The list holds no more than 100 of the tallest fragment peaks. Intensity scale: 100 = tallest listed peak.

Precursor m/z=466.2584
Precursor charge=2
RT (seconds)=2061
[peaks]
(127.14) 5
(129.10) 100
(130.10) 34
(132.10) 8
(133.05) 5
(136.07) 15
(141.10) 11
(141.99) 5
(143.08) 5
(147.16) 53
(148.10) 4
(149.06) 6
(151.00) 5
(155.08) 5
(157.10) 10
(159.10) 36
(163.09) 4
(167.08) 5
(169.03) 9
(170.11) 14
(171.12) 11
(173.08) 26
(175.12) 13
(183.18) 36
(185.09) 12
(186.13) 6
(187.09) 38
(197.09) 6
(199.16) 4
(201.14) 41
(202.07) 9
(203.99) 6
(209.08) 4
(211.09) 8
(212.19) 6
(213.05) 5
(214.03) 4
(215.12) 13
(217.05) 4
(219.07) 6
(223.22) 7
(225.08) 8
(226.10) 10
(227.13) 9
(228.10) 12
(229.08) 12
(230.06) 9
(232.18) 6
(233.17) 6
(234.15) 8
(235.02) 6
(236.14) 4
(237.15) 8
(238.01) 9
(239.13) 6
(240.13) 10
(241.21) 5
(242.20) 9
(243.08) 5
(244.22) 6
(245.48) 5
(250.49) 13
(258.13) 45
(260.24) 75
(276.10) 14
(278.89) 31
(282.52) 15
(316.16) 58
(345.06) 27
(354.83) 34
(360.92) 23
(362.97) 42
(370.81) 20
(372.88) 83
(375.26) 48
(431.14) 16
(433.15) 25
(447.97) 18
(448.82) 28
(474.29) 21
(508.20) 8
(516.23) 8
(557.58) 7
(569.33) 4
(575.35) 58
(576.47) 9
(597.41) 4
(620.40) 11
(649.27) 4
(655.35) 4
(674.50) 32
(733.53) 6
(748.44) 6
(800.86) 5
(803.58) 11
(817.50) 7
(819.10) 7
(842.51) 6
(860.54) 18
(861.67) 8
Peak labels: {"147.16": "y1 +K", "260.24": "y2 +L", "375.26": "y3 +D", "474.29": "y4 +V", "575.35": "y5 +T", "674.50": "y6 +V", "803.58": "y7 +E", "860.54": "y8 +G", "129.10": "b2 +AG", "258.13": "b3 +E", "242.20": "y2-H2O", "842.51": "y8-H2O", "240.13": "b3-H2O", "576.47": "y5 M+1", "861.67": "y8 M+1"}
ID: AGEVTVDLK
Confidence: 99%
Modified residues: none
Theoretical neutral mass: 930.5022 Da
Precursor error: +0.0 ppm
Matched intensity: 31%
Backbone bonds with an ion: 8 of 8
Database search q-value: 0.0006
Protein's organism: Fusarium oxysporum
Order taken from the database: none

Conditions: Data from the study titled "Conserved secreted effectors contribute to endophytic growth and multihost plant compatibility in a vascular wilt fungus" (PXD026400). Origin (species): Fusarium oxysporum f. sp. lycopersici 4287. Conditions of this sample: strain: 4287; extract: secreted proteins, 3 kDa cutoff concentrate, in-gel trypsin digest. Digest: trypsin. The data come from LTQ Orbitrap Elite. Fragment m/z values are accurate only to about 0.5.